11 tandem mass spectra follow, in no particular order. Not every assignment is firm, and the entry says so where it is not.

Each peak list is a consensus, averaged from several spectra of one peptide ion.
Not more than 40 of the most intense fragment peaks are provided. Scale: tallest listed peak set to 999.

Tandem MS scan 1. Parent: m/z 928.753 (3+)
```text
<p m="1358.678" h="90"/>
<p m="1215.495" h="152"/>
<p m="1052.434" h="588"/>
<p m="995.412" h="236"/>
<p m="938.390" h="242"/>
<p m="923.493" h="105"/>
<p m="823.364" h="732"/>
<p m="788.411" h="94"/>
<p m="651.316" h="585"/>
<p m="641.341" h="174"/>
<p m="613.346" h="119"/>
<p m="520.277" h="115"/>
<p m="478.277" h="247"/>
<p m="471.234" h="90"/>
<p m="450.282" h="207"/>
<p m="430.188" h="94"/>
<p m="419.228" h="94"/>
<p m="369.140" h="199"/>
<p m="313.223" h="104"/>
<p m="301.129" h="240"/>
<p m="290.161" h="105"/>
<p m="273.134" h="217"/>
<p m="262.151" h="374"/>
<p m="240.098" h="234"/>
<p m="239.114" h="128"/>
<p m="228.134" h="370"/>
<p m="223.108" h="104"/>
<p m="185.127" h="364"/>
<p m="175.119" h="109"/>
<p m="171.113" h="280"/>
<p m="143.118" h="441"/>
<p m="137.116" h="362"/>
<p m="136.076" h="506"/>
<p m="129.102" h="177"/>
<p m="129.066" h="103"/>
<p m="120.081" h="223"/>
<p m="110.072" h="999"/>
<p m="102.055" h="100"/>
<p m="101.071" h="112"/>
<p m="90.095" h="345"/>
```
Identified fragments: 185.127 is y1 +R(+10), 419.228 is y3 +YA, 520.277 is y4 +T, 651.316 is y5 +M, 823.364 is y7 +GD, 171.113 is b2 +AV, 228.134 is b3 +G, 478.277 is b5 +LH, 641.341 is b6 +Y, 788.411 is b7 +F, 143.118 is a2, 450.282 is a5, 613.346 is a6, 273.134 is internal HY-CO, 301.129 is internal HY, 471.234 is internal GLHY, 102.055 is immonium E, 110.072 is immonium H, 120.081 is immonium F, 136.076 is immonium Y
Shortlist:
* AVGLHYFSK(+8)GNGEDSYGGNGDMTYAR(+10): 90%
Calculated mass: 2783.2365 Da | Share of listed intensity explained: 61% | Residues the ladder does not order: A1-V2, L4-H5, S8-N19, G20-D21, Y24-A25

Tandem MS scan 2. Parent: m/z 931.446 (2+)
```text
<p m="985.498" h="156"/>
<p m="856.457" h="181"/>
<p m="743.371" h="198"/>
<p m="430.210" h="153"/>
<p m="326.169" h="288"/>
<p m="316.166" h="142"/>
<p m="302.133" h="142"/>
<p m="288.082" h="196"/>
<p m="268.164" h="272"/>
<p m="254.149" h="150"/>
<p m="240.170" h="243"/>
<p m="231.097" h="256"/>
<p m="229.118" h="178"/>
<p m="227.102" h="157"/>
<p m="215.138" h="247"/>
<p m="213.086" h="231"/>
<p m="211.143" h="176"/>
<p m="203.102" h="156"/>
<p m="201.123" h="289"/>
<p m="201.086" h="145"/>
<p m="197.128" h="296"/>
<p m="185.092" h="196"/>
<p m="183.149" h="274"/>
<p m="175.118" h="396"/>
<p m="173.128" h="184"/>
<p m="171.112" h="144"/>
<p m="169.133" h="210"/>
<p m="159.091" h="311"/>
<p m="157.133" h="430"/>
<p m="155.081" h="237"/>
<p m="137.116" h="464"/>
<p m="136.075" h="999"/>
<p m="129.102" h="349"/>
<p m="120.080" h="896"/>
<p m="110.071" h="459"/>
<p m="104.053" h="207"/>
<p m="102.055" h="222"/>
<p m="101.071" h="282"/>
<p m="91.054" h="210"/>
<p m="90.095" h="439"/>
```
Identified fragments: 268.164 is b3-H2O, 157.133 is a2, 102.055 is immonium E, 104.053 is immonium M
Shortlist:
* ALTEAN(deam)GDIELAIENMR(cit): 35%
* ALTEAN(deam)GDIELAIEN(deam)MR: 15%
* ALTEANGDIELAIEN(deam)MR(cit): 10%
* none of these: 40%
Too few site-determining ions to place the modification firmly.

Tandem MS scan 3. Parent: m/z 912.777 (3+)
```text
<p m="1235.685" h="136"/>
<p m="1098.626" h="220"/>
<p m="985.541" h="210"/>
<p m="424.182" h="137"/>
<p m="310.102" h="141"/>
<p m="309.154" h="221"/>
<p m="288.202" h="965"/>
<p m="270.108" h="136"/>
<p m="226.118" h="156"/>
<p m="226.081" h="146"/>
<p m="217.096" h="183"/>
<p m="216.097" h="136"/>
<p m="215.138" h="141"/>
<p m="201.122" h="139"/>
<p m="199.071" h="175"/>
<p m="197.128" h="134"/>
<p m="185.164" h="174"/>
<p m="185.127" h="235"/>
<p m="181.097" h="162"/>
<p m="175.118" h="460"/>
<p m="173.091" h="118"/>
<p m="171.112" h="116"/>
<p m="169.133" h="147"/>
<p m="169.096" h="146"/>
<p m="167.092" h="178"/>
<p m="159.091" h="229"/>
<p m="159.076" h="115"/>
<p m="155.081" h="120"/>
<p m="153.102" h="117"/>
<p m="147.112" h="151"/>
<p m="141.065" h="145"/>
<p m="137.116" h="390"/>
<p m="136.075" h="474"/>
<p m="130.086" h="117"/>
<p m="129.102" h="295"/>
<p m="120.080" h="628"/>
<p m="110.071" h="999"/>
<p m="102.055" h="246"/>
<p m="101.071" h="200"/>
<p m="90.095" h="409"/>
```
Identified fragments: 175.118 is y1 +R, 288.202 is y2 +L, 985.541 is y8, 1098.626 is y9 +L, 1235.685 is y10 +H, 216.097 is b2 +AS(cam), 101.071 is immonium Q, 102.055 is immonium E, 110.071 is immonium H, 136.075 is immonium Y
Shortlist:
* AS(cam)ENMTPQDYIGHHLNNLQLDLR: 90%
Calculated mass: 2735.3086 Da | Share of listed intensity explained: 41% | Residues the ladder does not order: A1-S2, E3-H13, N16-D21

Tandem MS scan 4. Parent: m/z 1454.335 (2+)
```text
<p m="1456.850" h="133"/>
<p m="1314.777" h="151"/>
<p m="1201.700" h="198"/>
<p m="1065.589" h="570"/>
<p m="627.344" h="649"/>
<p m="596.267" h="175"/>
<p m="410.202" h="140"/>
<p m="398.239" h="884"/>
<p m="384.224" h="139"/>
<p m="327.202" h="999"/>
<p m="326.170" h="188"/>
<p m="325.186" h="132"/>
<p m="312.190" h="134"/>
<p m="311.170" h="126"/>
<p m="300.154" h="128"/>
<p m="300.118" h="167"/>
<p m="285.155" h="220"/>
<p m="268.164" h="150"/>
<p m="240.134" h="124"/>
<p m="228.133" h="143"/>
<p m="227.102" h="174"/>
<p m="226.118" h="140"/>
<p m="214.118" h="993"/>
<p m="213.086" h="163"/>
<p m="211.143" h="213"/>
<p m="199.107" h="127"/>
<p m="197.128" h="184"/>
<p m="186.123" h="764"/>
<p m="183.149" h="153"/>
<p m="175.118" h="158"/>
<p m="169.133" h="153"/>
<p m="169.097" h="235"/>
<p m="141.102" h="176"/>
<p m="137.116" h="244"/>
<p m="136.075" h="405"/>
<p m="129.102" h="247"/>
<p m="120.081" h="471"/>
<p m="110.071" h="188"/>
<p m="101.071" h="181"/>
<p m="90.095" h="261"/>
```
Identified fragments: 627.344 is y6, 1065.589 is y10, 1201.700 is y11 +K(+8), 1314.777 is y12 +L, 1456.850 is y14 +AA, 214.118 is b2 +NV, 327.202 is b3 +I, 398.239 is b4 +A, 186.123 is a2, 169.133 is internal VP-CO, 183.149 is internal PL-CO, 197.128 is internal VP, 211.143 is internal PL, 213.086 is internal PD, 228.133 is internal GGL, 268.164 is internal AVP, 300.118 is internal PDS, 101.071 is immonium Q
Shortlist:
* NVIAVPDSLTSQLLAALK(+8)PLIDQGGLSR(+10): 90%
Calculated mass: 2906.6560 Da | Share of listed intensity explained: 61% | Residues the ladder does not order: N1-V2, V5-L14, P19-D22, Q23-R28

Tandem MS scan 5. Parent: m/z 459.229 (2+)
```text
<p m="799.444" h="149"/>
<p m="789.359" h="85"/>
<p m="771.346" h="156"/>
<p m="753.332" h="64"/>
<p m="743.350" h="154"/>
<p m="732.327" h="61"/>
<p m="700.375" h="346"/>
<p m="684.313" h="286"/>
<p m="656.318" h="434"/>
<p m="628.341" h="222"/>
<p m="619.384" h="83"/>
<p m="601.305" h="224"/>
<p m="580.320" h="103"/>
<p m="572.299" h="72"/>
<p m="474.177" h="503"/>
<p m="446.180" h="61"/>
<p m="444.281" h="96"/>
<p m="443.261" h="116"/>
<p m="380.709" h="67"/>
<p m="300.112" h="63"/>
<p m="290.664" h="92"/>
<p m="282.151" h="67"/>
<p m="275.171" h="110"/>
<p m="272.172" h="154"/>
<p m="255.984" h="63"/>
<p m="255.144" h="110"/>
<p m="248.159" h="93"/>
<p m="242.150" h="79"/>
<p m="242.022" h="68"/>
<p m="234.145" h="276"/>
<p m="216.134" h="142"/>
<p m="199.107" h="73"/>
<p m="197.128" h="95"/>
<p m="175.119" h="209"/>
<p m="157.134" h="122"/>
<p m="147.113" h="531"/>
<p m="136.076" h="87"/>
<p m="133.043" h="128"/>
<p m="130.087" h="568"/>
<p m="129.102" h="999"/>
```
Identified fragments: 147.113 is y1 +K, 234.145 is y2 +S, 444.281 is y4 +PL, 380.709 is y6²⁺ +C(cam)R, 474.177 is b3 +(fo)-EC(cam)R, 684.313 is b5 +PL, 771.346 is b6 +S, 129.102 is y1-H2O, 130.087 is y1-NH3, 216.134 is y2-H2O, 753.332 is b6-H2O, 446.180 is a3, 656.318 is a5, 743.350 is a6, 133.043 is immonium C(cam)
Shortlist:
* (fo)-EC(cam)RPLSK: 99%
Calculated mass: 916.4437 Da | Share of listed intensity explained: 60% | Residues the ladder does not order: C2-R3, P4-L5

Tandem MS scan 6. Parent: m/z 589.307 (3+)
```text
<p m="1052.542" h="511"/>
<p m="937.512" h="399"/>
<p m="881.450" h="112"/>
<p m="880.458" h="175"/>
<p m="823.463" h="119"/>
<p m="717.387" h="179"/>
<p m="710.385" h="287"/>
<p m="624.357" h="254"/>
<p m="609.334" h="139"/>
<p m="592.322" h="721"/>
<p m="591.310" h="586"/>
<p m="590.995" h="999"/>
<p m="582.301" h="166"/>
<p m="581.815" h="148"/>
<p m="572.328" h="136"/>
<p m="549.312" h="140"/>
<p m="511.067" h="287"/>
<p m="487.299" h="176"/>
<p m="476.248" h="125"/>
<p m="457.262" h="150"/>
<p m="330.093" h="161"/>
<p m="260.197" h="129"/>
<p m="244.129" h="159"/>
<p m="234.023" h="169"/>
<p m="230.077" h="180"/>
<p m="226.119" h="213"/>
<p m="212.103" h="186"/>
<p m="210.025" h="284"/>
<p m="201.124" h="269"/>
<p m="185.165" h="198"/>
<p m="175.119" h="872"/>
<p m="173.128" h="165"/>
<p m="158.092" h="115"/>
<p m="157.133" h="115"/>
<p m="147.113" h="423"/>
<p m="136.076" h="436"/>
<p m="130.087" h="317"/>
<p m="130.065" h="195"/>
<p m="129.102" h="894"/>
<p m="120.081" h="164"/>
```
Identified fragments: 175.119 is y1 +R, 476.248 is y4 +TEA, 717.387 is y6 +QI, 880.458 is y7 +Y, 1052.542 is y9 +TA, 158.092 is y1-NH3, 226.119 is internal ATA-H2O, 244.129 is internal ATA, 136.076 is immonium Y, 881.450 is y7 M+1
Shortlist:
* KAEEKGATAYQITEAR: 90%
Calculated mass: 1764.9006 Da | Share of listed intensity explained: 25% | Residues the ladder does not order: K1-A7, T8-A9, Q11-I12, T13-A15

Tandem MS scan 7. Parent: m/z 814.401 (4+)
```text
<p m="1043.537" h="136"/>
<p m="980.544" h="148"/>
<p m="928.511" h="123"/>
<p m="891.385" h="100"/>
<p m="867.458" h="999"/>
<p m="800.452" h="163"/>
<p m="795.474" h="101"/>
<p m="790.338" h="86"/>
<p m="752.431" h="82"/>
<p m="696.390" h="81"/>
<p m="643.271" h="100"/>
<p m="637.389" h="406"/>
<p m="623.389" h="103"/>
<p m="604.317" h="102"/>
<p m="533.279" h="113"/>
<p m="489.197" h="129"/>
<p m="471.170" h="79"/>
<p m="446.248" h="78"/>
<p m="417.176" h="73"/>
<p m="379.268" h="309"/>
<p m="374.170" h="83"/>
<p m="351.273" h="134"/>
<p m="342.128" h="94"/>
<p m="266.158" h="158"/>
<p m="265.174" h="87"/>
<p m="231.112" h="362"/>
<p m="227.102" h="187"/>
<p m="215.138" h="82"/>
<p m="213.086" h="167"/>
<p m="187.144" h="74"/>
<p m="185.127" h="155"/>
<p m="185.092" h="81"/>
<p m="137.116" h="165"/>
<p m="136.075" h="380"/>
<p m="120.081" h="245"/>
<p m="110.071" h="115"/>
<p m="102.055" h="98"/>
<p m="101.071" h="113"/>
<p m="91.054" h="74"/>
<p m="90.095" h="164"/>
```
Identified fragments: 446.248 is y3 +YQK(+8), 533.279 is y4 +S, 604.317 is y5 +A, 379.268 is b3 +R(+10)LV, 623.389 is b5 +PF, 752.431 is b6 +E, 867.458 is b7 +D, 980.544 is b8 +L, 137.116 is y1-H2O, 265.174 is y2-H2O, 266.158 is y2-NH3, 351.273 is a3, 185.092 is internal PD-CO, 185.127 is internal LA, 187.144 is internal TL-CO, 213.086 is internal PD, 215.138 is internal TL, 342.128 is internal PDE, 374.170 is internal PFE, 471.170 is internal PDEE, 489.197 is internal PFED, 101.071 is immonium Q, 102.055 is immonium E, 120.081 is immonium F, 136.075 is immonium Y
Shortlist:
* R(+10)LVPFEDLPDEEVGSRELDDDTLASYQK(+8): 90%
Calculated mass: 3253.5745 Da | Share of listed intensity explained: 65% | Residues the ladder does not order: R1-V3, P4-F5, P9-L23, Y26-K28

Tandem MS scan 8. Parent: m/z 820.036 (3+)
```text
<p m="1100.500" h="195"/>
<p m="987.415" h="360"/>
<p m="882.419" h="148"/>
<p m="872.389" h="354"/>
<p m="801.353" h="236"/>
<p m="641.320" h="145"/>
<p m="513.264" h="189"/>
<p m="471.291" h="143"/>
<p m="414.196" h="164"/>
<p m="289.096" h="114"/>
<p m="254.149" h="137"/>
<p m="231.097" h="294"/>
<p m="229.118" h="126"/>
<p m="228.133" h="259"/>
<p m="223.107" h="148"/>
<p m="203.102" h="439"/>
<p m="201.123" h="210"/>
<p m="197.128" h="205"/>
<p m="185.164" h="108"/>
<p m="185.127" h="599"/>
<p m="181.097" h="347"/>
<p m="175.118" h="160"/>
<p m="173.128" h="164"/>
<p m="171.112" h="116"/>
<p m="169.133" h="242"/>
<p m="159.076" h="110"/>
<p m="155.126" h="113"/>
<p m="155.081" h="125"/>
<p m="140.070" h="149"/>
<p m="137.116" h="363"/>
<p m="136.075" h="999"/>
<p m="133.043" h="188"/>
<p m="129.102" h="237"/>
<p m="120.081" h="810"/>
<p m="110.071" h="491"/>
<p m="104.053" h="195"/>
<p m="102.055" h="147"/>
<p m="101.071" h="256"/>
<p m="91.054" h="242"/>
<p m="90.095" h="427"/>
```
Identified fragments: 231.097 is b2 +TE, 882.419 is y15-NH3²⁺, 203.102 is a2, 101.071 is immonium Q, 102.055 is immonium E, 120.081 is immonium F, 133.043 is immonium C(cam)
Shortlist:
* TEFDK(cam)DNGFTVLDAC(cam)QVNDR(cam): 30%
* TEFDKD(cam)NGFTVLDAC(cam)QVNDR(cam): 5%
* TEFD(cam)KDNGFTVLDAC(cam)QVNDR(cam): 5%
* TEFDKDNGFTVLD(cam)AC(cam)QVNDR(cam): 5%
* none of these: 55%
Too few site-determining ions to place the modification firmly.

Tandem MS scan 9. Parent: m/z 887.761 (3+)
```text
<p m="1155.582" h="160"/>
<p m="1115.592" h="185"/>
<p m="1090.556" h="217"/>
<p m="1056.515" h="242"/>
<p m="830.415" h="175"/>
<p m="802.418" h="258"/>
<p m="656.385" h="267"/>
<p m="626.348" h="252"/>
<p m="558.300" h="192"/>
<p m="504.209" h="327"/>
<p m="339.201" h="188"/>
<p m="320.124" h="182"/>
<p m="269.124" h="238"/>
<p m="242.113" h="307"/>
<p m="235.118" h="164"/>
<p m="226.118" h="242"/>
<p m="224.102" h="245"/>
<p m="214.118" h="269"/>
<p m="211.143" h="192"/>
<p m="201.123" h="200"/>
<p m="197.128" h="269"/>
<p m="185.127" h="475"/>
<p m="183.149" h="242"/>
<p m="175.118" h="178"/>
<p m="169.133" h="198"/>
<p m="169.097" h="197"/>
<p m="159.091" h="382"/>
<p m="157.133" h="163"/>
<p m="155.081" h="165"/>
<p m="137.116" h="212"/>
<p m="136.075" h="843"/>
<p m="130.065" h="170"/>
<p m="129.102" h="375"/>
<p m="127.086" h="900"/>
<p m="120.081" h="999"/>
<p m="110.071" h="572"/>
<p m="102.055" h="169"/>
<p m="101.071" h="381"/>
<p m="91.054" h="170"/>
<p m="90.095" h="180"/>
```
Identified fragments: 185.127 is y1 +R(+10), 1090.556 is y10, 102.055 is a1, 110.071 is immonium H, 120.081 is immonium F, 136.075 is immonium Y
Shortlist:
* EFNTIAVDDGIAMGHGGMLYSLPSR(+10): 60%
* FSEEAASWM(ox)QEQRASAYVKILSN: 10%
* none of these: 30%
The evidence is split between these peptides.

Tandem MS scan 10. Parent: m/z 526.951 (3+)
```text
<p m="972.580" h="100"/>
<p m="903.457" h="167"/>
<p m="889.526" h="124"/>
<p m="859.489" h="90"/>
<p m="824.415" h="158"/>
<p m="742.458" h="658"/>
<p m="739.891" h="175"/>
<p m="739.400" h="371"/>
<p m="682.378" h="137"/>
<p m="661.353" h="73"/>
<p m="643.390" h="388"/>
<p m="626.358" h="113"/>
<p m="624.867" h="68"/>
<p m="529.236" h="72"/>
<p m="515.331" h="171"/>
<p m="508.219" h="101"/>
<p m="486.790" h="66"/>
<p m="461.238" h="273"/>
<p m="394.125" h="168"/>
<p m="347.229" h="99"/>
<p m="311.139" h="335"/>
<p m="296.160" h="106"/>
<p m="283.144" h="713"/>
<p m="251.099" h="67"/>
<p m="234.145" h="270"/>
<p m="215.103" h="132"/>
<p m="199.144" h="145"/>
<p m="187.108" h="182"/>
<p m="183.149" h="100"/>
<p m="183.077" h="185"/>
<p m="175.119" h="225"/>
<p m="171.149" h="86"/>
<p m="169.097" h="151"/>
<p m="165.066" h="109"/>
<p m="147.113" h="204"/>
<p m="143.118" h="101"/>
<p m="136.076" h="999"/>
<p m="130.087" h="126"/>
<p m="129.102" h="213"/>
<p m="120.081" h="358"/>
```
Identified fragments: 147.113 is y1 +K, 234.145 is y2 +S, 347.229 is y3 +L, 661.353 is y6 +NAE, 215.103 is b2 +VD, 129.102 is y1-H2O, 130.087 is y1-NH3, 187.108 is a2, 394.125 is internal DDY, 136.076 is immonium Y
Shortlist:
* VDDYIIK(pam)NAELSK: 90%
Calculated mass: 1577.8301 Da | Share of listed intensity explained: 29% | Residues the ladder does not order: V1-D2, D3-K7, N8-E10

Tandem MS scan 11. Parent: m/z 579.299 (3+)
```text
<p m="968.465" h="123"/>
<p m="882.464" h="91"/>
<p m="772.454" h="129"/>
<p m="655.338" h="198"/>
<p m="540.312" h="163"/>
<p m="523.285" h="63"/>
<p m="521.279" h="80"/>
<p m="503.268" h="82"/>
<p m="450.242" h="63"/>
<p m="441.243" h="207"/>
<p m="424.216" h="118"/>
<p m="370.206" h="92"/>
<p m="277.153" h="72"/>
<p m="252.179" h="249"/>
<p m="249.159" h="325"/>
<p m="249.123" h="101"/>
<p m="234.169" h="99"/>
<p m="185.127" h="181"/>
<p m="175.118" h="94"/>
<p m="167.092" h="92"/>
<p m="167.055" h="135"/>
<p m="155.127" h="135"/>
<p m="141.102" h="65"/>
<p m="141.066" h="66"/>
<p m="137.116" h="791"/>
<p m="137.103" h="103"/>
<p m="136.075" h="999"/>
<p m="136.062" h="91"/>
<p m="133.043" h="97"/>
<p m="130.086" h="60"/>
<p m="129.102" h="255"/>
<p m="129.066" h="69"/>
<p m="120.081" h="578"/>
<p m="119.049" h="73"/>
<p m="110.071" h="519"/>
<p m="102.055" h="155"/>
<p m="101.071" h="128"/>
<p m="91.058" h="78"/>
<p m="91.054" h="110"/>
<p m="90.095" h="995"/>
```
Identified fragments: 185.127 is y1 +R(+10), 370.206 is y3 +GQ, 441.243 is y4 +A, 540.312 is y5 +V, 655.338 is y6 +D, 882.464 is y9 +GGL, 424.216 is b3 +R(+10)QE, 523.285 is b4 +V, 968.465 is b9, 101.071 is immonium Q, 102.055 is immonium E
Shortlist:
* R(+10)QEVTTEGGLDVAGQR(+10): 99%
Calculated mass: 1734.8764 Da | Share of listed intensity explained: 19% | Residues the ladder does not order: R1-E3, T5-E7, G14-Q15

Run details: The specimen is from Escherichia coli. Precursors were fragmented using HCD.